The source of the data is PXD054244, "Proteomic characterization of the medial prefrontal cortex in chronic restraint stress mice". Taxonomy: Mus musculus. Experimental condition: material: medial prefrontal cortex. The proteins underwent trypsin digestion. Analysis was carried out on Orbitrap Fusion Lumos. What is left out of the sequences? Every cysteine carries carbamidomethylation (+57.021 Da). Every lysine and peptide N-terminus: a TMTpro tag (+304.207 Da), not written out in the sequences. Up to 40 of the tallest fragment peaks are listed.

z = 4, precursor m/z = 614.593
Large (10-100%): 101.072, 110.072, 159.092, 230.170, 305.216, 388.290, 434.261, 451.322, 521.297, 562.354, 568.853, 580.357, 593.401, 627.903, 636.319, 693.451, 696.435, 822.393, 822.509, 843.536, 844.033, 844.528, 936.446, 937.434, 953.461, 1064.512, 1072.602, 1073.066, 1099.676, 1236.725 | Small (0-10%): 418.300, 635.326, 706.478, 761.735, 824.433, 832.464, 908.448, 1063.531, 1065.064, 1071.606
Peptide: ESDWNQHKELEK - near certain, 99%
Elemental formula: C90[13C]21H174N22[15N]6O33; Calculated mass: 2454.3325 Da; Species: Mus musculus; Measured neutral mass: 2454.343 Da; Order not shown by the fragments: K8-E9
Explained peaks:
451.32,y_1
580.36,y_2
693.45,y_3
627.90,y_5^2+
696.44,y_6^2+
434.26,b_1
521.30,b_2
636.32,b_3
822.39,b_4
936.45,b_5
1064.51,b_6
562.35,y_2-H2O
908.45,a_5
101.07,immonium Q
110.07,immonium H
159.09,immonium W
305.22,cleaved tag